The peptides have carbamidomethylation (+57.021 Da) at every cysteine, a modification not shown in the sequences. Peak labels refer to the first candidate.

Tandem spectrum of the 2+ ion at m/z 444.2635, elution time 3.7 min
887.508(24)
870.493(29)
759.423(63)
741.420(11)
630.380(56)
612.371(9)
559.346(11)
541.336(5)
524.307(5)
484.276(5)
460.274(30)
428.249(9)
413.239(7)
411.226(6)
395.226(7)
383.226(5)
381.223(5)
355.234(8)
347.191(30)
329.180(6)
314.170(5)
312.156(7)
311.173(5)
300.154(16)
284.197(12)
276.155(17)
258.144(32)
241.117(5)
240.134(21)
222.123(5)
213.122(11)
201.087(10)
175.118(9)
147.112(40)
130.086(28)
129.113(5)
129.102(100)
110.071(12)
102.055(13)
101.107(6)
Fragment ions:
147.112	y1 +K
276.155	y2 +E
347.191	y3 +A
460.274	y4 +L
559.346	y5 +V
630.380	y6 +A
759.423	y7 +E
258.144	b2 +KE
329.180	b3 +A
428.249	b4 +V
541.336	b5 +L
612.371	b6 +A
129.102	y1-H2O
130.086	y1-NH3
240.134	b2-H2O
241.117	b2-NH3
311.173	b3-H2O
312.156	b3-NH3
411.226	b4-NH3
524.307	b5-NH3
101.107	a1
201.087	int. EA
284.197	int. AVL
300.154	int. EAV
314.170	int. LAE
355.234	int. AVLA
413.239	int. EAVL
102.055	imm. E
Peptide: KEAVLAEK
Posterior probability: 0.99
Lower-ranked matches: n/a
PTMs: none | Theoretical neutral mass: 886.5124 Da | Bonds covered: 7 of 7 | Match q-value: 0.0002

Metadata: Digestion enzyme: trypsin. MS used: Orbitrap Fusion Lumos.